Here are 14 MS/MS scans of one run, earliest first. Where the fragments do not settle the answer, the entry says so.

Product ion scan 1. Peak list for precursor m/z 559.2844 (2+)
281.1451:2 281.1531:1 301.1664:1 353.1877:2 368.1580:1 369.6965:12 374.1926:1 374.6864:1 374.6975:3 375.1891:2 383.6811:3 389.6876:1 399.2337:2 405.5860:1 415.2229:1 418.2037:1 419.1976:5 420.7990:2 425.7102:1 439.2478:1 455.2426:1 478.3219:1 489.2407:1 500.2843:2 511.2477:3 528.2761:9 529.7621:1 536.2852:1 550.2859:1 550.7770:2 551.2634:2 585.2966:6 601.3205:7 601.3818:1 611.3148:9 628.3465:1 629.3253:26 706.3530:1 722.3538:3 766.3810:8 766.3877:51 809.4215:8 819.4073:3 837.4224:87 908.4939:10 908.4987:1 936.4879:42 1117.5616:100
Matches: unassigned
Neutral mass: 1116.554 Da

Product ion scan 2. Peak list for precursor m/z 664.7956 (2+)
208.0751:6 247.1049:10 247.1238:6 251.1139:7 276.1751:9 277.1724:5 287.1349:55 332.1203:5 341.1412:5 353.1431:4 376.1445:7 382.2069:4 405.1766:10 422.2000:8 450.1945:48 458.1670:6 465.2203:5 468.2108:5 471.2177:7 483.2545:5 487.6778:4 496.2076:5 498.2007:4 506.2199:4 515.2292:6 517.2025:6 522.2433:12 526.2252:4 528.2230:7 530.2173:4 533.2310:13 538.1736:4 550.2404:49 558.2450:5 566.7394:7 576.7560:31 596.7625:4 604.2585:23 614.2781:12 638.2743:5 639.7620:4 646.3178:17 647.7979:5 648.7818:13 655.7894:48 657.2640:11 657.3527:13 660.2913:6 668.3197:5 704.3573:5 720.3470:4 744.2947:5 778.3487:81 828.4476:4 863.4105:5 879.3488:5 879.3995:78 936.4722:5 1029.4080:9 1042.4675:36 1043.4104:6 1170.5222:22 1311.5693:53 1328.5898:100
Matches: unassigned
Neutral mass: 1327.577 Da

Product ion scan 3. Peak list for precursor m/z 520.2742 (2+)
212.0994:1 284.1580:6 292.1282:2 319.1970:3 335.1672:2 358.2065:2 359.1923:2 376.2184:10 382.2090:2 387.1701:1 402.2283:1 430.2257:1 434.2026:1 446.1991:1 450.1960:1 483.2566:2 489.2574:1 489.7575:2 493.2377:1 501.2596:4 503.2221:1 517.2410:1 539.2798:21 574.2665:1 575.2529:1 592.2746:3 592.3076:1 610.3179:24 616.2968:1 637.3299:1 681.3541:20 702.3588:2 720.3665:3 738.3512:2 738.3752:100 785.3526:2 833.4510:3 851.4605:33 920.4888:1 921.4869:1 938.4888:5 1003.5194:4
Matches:
* TSISEAIYR (prob. 85%)
Molecular formula: C45H74N12O16 | Precursor error: -0.7 ppm | Explained intensity: 55% | Source protein: Shugoshin (SGO1, Q08490) | Taxon: Saccharomyces cerevisiae | Neutral mass: 1038.534 Da
Annotated peaks: 284.16 b3-H2O; 702.36 b7; 720.37 y6-H2O; 738.38 y6; 833.45 y7-H2O; 851.46 y7; 920.49 y8-H2O; 921.49 y8-H2O 13C; 938.49 y8

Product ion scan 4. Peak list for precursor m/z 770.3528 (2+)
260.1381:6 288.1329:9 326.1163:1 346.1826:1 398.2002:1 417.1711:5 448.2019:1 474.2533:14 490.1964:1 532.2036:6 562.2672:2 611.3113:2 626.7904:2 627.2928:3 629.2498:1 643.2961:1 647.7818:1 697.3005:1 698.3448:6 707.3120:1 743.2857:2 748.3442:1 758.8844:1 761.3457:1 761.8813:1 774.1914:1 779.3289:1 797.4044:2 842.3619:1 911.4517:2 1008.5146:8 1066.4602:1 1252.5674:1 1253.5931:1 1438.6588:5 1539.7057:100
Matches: no confident match
Neutral mass: 1538.691 Da

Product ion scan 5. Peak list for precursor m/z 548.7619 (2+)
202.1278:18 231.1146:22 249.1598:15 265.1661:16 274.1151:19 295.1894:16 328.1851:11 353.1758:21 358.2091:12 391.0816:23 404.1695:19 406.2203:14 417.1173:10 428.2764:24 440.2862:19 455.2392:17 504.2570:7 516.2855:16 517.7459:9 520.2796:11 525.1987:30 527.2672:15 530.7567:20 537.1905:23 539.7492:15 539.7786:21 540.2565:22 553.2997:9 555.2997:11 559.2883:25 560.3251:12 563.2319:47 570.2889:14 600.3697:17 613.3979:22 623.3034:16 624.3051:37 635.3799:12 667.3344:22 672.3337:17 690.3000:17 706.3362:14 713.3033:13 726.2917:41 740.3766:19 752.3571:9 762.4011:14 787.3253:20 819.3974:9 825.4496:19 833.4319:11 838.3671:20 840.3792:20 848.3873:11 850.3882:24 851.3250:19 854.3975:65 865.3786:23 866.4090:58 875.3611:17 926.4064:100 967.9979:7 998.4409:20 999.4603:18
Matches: no confident match
Neutral mass: 1095.509 Da

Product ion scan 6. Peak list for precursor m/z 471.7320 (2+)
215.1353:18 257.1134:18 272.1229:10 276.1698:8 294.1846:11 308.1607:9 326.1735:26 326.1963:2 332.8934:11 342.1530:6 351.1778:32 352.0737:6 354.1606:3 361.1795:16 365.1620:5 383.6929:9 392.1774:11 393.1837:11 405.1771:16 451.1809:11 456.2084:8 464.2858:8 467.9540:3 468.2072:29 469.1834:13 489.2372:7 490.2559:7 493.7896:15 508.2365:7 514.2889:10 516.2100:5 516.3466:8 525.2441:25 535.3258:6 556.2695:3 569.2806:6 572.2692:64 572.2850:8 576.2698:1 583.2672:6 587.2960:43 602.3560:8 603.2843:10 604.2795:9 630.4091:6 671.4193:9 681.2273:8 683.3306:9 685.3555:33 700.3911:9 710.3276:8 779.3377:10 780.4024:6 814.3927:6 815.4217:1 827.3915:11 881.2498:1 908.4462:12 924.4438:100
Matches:
* QEIDYFK (prob. 80%)
Neutral mass: 941.449 Da
Annotated peaks: 276.17 y2-H2O; 294.18 y2; 354.16 b3-NH3; 468.21 b4-H2O; 572.27 y4; 685.36 y5; 779.34 b6-NH3; 814.39 y6

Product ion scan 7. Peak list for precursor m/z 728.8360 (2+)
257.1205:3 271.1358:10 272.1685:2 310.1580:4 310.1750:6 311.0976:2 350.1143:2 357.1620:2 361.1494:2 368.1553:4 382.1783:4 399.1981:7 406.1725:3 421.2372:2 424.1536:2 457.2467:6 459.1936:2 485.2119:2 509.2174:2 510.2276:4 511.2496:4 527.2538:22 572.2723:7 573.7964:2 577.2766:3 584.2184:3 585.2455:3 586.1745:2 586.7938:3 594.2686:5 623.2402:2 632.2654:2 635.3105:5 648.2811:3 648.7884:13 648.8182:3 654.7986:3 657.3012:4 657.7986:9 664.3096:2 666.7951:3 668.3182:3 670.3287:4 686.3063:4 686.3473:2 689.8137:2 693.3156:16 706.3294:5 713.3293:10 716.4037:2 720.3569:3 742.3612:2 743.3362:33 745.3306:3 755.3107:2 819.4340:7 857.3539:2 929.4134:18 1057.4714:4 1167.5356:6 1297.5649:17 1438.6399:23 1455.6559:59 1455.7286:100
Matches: unknown
Neutral mass: 1455.657 Da

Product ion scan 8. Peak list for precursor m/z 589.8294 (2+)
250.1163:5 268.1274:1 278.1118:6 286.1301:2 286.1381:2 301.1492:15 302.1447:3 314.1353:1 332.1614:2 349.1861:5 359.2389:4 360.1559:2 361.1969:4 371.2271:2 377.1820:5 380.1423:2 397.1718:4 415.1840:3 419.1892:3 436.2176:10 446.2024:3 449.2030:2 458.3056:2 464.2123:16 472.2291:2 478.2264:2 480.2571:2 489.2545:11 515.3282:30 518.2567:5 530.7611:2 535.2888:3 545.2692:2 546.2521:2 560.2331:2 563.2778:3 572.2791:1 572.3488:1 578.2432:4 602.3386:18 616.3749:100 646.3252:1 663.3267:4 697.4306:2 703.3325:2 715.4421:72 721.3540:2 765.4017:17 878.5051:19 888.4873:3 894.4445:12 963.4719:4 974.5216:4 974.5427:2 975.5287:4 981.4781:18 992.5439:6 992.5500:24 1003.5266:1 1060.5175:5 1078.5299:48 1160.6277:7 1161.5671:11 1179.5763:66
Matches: none found
Neutral mass: 1177.644 Da

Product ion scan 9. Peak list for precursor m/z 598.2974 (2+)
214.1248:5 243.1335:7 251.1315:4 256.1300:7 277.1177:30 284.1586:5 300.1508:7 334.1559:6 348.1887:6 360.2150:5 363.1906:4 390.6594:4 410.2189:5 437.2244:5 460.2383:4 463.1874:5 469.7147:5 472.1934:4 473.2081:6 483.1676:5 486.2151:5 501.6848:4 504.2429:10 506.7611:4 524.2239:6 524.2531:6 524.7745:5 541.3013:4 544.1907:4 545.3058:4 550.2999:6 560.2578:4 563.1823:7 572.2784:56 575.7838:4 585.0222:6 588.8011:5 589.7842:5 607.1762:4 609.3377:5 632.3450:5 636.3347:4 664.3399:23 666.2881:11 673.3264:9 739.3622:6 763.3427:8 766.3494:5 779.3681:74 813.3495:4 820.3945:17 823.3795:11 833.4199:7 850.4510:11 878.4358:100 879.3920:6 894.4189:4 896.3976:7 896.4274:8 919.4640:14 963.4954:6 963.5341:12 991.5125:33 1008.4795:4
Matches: unknown
Neutral mass: 1194.580 Da

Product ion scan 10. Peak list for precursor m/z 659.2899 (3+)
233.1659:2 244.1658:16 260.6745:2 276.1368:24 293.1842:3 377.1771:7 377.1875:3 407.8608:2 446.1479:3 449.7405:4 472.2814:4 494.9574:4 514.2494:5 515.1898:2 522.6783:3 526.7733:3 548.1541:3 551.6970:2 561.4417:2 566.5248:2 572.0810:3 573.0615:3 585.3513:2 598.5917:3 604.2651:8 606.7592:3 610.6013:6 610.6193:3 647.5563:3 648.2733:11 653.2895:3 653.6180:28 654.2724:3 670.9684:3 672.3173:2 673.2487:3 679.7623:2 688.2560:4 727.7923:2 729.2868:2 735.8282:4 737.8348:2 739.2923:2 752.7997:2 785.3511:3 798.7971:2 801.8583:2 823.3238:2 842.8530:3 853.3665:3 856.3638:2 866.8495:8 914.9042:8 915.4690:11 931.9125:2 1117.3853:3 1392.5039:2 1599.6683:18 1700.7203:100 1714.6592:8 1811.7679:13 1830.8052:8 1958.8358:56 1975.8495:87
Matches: unassigned
Neutral mass: 1974.848 Da

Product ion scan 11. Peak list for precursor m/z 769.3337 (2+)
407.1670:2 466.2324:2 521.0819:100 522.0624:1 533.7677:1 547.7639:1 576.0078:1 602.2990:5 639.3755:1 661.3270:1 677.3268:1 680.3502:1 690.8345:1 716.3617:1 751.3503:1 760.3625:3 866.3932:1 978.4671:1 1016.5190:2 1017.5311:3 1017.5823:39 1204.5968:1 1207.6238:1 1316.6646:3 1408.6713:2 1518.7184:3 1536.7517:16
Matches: unidentified
Neutral mass: 1536.653 Da

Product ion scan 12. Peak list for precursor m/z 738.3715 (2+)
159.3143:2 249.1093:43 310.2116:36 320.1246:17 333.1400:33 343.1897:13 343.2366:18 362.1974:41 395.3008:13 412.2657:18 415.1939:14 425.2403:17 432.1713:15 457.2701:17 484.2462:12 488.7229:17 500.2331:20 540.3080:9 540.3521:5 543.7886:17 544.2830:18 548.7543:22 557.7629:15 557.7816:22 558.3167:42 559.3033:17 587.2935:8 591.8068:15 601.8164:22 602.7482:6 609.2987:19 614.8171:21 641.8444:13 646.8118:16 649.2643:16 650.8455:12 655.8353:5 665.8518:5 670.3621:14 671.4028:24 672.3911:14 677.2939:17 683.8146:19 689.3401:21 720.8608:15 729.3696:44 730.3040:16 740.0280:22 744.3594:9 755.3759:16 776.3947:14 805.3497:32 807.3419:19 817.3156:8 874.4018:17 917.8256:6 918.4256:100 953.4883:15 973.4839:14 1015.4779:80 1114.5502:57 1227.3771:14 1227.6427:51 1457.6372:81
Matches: no peptide assigned
Neutral mass: 1474.728 Da

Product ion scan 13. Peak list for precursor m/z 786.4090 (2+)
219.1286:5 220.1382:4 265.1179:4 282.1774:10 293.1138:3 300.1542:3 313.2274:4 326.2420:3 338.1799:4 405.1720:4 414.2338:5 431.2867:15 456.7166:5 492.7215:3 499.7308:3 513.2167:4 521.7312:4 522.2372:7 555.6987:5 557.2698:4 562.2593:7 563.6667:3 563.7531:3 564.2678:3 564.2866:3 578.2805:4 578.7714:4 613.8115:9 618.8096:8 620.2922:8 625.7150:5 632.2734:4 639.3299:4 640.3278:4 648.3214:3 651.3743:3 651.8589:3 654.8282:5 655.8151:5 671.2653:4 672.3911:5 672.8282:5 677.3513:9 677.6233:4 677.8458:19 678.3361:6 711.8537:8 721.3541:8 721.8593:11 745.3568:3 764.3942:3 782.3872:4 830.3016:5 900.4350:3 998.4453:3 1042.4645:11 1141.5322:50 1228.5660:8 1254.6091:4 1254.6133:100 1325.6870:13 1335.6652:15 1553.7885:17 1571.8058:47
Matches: none found
Neutral mass: 1570.803 Da

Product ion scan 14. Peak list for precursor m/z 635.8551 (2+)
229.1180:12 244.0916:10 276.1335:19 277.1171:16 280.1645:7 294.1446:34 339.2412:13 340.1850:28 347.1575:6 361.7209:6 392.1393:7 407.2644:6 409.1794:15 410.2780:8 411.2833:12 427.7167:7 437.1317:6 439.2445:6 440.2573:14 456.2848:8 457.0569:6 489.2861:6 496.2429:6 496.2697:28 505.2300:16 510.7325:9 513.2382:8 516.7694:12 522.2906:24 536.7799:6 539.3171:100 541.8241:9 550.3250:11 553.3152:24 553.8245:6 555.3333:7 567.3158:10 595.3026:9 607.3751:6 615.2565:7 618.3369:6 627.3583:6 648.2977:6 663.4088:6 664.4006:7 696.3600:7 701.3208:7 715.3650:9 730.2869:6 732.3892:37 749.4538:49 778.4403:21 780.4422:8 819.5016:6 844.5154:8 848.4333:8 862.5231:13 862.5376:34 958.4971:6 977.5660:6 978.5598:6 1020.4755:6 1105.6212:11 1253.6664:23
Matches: unassigned
Neutral mass: 1269.696 Da

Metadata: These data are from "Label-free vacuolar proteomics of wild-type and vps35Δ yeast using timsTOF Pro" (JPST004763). Material from Saccharomyces cerevisiae was analysed. Isolated vacuoles digested with the iST kit; label-free DDA-PASEF on a timsTOF Pro; searched against UniProt yeast with PEAKS Studio X at 1% FDR. Conditions of this sample: strain: BY4741; material: isolated vacuoles; genotype: wild type; time: stationary phase. Digest: trypsin. Acquired on timsTOF Pro.